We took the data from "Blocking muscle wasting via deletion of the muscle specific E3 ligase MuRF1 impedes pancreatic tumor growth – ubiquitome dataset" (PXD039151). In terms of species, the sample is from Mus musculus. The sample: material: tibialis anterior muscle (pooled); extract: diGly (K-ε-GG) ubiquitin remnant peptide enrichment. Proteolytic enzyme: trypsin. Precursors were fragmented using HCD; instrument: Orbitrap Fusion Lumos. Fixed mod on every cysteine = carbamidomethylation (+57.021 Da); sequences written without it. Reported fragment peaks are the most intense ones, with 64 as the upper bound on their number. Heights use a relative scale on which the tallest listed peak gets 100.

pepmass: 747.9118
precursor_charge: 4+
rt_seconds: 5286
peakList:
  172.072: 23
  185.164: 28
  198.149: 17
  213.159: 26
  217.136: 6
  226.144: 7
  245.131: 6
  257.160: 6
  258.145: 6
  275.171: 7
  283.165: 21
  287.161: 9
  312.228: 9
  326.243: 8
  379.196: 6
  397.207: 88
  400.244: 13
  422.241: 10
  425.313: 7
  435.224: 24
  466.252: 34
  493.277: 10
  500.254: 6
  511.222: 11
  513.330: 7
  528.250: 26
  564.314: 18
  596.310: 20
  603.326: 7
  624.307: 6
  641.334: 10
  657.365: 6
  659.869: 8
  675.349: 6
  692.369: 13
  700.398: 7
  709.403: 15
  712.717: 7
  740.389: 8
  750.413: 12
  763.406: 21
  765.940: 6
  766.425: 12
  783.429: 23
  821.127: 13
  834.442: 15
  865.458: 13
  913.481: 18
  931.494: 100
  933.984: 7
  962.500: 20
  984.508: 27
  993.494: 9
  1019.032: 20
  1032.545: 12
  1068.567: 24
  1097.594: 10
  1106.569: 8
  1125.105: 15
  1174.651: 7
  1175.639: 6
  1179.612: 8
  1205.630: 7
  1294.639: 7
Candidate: LLGN(-17.03)M(+15.99)IVIVLGHHLGKDFTPAAQAAFQK
P(correct): 0.70
Close rivals: n/a
Precursor neutral mass: 2987.618 Da
Identified fragments: 931.494 is y9, 466.252 is y9^2+, 185.164 is internal IV-CO, 528.250 is b5, 213.159 is internal IV, 1068.567 is y20^2+, 783.429 is y22^3+, 763.406 is y7, 1019.032 is y19^2+, 962.500 is y18^2+, 564.314 is y5, 834.442 is y8, 1125.105 is y21^2+, 821.127 is y23^3+, 692.369 is y6, 865.458 is y16^2+, 1032.545 is y10, 750.413 is y21^3+, 766.425 is b22^3+, 511.222 is b5-NH3, 641.334 is b6, 493.277 is y4, 422.241 is y3, 312.228 is internal VIV, 326.243 is internal IVI, 1179.612 is y11, 740.389 is b7, 275.171 is y2, 933.984 is y17^2+, 1174.651 is y22^2+, 712.717 is y20^3+, 425.313 is internal IVIV, 1294.639 is y12, 624.307 is b6-NH3, 258.145 is y2-NH3, 675.349 is y6-NH3, 500.254 is a5, 257.160 is y2-H2O